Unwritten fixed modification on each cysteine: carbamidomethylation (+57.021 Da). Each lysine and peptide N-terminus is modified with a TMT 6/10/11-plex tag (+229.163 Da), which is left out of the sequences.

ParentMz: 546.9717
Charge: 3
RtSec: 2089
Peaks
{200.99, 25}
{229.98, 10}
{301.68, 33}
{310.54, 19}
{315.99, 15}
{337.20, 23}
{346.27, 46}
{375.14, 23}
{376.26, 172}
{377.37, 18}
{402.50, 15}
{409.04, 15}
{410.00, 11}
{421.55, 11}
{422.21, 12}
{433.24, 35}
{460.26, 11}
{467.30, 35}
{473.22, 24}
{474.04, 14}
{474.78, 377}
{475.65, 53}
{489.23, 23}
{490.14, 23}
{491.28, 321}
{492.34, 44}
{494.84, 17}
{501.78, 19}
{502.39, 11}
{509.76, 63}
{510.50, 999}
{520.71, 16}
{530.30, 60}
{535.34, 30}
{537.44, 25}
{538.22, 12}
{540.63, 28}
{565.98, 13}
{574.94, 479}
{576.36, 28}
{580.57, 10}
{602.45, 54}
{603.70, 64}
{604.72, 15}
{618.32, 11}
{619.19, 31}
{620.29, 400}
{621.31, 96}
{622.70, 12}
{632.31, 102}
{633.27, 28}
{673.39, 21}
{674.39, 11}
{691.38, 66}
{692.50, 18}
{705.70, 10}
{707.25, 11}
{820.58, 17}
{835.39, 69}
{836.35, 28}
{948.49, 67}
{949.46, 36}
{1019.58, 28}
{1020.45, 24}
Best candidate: ELFSELAEDK
Probability correct: 0.99
Modifications: only the fixed ones
Elemental formula: C68[13C]8H121N13[15N]2O24
Calculated monoisotopic mass: 1637.8918 Da
Precursor mass error: +0.9 ppm
Explained intensity: 76%
Bond coverage: 7 of 9
Organism: Homo sapiens
Precursor neutral mass: 1637.893 Da
Assignments:
376.26  y1
491.28  y2
620.29  y3
691.38  y4
346.27  y4^2
467.30  y6^2
619.19  b3
835.39  b5
948.49  b6
474.78  b6^2
1019.58  b7
574.94  b8^2
473.22  y2-H2O
673.39  y4-H2O
510.50  b7^2 or y7^2
377.37  y1 13C
492.34  y2 13C
621.31  y3 13C
674.39  y4-H2O 13C
692.50  y4 13C
836.35  b5 13C
949.46  b6 13C

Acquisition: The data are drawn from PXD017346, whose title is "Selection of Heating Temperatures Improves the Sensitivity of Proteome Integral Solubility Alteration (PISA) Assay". The sample is from Homo sapiens. Sample details: material: cell line lysate. Digestion protease: trypsin. MS/MS on Orbitrap Fusion, fragmentation by CID. MS2 resolution: low (0.5 m/z tolerance).